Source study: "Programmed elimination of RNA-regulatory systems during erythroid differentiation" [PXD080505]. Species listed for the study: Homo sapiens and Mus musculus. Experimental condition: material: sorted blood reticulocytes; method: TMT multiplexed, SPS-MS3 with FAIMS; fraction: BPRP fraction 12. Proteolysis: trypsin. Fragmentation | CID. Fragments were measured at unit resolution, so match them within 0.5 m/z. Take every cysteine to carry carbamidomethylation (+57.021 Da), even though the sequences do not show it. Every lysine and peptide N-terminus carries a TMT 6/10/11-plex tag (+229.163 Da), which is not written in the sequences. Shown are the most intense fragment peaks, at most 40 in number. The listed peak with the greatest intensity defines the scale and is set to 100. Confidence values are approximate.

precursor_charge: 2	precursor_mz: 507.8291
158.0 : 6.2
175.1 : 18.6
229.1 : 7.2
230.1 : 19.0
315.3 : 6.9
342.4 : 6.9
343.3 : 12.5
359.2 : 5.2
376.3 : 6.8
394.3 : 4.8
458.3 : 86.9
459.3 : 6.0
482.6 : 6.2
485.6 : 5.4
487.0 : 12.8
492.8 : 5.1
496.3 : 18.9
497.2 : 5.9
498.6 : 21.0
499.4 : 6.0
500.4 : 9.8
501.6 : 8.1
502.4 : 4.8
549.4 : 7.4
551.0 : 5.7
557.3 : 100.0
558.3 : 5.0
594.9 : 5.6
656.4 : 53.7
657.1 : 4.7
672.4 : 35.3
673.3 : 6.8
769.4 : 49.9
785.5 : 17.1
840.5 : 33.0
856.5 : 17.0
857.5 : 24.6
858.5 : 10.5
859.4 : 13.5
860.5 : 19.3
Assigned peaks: 158.0 is y1-17, 175.1 is y1, 229.1 is y2-17, 230.1 is y4^2, 315.3 is a1, 343.3 is b1, 359.2 is y3, 458.3 is y4 or b2, 498.6 is precursor-18^2, 557.3 is b3 or y5, 656.4 is b4, 672.4 is y6, 673.3 is y6 isotope, 769.4 is b5, 840.5 is b6
Ranking:
1. IDVVLAR (0.95)
Modifications: only the fixed ones
Theoretical neutral mass: 1013.6436 Da
Error: +0.0 ppm
Share of listed intensity explained: 66%
Bond coverage: 5 of 6
Measured neutral mass: 1013.644 Da
Order taken from the database: D2-V3